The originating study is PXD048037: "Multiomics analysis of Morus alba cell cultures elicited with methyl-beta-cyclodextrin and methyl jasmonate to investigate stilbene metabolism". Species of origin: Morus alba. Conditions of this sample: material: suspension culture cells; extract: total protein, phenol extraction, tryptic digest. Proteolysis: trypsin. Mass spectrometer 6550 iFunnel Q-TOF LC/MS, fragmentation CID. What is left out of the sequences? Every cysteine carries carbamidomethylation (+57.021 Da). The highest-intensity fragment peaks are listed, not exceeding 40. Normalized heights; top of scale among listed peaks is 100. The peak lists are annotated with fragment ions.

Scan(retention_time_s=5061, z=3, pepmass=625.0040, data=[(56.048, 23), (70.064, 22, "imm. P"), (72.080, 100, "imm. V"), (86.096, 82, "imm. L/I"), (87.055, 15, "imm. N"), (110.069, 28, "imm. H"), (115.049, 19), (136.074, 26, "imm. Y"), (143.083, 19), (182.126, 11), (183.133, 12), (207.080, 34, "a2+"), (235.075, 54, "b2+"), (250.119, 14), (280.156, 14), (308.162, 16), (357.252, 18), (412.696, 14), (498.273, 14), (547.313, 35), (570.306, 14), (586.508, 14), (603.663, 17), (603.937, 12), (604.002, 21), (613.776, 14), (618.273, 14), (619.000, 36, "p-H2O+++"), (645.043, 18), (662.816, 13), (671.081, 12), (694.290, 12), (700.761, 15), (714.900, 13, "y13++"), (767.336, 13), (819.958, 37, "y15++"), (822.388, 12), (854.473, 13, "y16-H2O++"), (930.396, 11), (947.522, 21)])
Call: M[+15.9949]SPLVSALHLYDVANVK
Match probability: 60%
Observed mass: 1871.990 Da